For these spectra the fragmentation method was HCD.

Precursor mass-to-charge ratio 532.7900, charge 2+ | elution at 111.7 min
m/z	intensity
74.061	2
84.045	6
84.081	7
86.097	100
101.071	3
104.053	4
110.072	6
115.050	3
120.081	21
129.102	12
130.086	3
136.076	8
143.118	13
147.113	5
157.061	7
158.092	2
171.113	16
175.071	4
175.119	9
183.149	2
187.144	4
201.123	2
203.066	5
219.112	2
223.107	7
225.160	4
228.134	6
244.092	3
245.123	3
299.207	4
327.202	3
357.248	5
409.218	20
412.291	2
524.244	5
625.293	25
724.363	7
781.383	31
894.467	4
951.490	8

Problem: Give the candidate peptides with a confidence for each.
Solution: LGLGVTDFSR (prob. 0.99)

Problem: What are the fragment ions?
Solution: 175.119 is y1, 409.218 is y3, 524.244 is y4, 625.293 is y5, 724.363 is y6, 781.383 is y7, 894.467 is y8, 951.490 is y9, 171.113 is b2, 158.092 is y1-NH3, 245.123 is y2-NH3, 143.118 is a2, 201.123 is VT internal, 228.134 is GLG internal, 327.202 is GLGV internal, 74.061 is T immonium, 86.097 is L/I immonium, 120.081 is F immonium

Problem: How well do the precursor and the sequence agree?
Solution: A theoretical m/z of 532.7904 puts the error at -0.7 ppm.